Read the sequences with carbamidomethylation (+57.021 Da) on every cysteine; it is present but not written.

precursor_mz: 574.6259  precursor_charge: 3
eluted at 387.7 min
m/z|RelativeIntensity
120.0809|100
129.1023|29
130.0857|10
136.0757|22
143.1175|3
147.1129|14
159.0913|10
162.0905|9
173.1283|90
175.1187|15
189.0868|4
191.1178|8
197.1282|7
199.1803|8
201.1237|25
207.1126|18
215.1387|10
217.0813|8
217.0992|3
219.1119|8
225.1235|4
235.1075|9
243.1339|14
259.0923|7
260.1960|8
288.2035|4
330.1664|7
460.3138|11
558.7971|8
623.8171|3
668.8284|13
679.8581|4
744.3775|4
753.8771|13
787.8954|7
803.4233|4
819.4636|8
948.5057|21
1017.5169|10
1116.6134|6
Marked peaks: [(175.1187, "y1"), (803.4233, "y6"), (1017.5169, "y8"), (558.7971, "y9^2"), (679.8581, "y11^2"), (744.3775, "y12^2"), (787.8954, "y13^2"), (235.1075, "b2"), (217.0992, "b2-H2O"), (207.1126, "a2"), (330.1664, "int. SEL"), (120.0809, "immonium F")]
First choice: FSELEVDVEKELER
How sure: 0.99
Mods: none; Chemical formula: C75H120N18O28; Monoisotopic mass: 1720.8519 Da; Precursor error: +2.3 ppm; Share of listed intensity explained: 33%; Protein match: Adenylosuccinate synthetase (TRIADDRAFT_26635, B3S0D3); Position in protein: 192-205

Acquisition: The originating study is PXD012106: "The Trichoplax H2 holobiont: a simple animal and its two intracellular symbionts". The origin of the sample is Trichoplax sp. H2. Conditions of this sample: material: whole animals. The enzyme used for digestion was trypsin. The mass spectrometer used was Q Exactive, with HCD as the fragmentation method.